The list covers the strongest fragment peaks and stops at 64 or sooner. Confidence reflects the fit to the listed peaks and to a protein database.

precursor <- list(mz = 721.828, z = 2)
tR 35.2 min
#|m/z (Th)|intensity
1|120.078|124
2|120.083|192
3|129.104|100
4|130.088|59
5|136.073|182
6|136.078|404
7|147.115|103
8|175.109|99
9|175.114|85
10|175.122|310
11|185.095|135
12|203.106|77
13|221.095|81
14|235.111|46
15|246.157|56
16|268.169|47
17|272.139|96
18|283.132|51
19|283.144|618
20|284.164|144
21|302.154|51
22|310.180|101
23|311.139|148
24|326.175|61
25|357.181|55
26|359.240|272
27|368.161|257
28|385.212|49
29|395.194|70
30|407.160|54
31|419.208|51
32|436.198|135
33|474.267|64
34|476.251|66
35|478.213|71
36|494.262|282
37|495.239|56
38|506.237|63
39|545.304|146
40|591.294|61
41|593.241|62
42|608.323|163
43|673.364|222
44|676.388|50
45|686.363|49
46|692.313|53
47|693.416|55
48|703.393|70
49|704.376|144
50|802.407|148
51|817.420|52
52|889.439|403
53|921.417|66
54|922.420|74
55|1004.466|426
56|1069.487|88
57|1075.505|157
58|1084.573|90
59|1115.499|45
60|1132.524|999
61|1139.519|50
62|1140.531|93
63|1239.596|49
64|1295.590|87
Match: FYGADSEQADIAR (0.99)
Mods: none | Formula: C62H91N17O23 | Bond coverage: 12 of 12 | Species: Homo sapiens | Neutral mass: 1441.641 Da
Explained peaks: 1132.52 -> y11 | 283.14 -> a2 | 1004.47 -> y9 | 136.08 -> immonium Y | 889.44 -> y8 | 175.12 -> y1 | 359.24 -> y3 | 368.16 -> b3 | 673.36 -> y6 | 120.08 -> immonium F | 1075.51 -> y10 | 802.41 -> y7 | 311.14 -> b2 | 545.30 -> y5 | 1295.59 -> y12 | 474.27 -> y4 | 246.16 -> y2 | 1115.50 -> y11-NH3

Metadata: This sample is of Homo sapiens origin. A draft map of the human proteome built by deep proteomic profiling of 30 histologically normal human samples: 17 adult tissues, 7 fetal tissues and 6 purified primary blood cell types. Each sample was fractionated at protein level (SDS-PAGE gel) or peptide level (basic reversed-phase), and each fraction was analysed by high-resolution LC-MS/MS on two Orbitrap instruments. Conditions of this sample: clinical group: histologically normal; time: adult; material: CD4+ T cells; extract: basic reversed-phase peptide fractionation; method: basic reversed-phase fractionation, LTQ Orbitrap Elite; fraction: 20. Acquired with HCD fragmentation.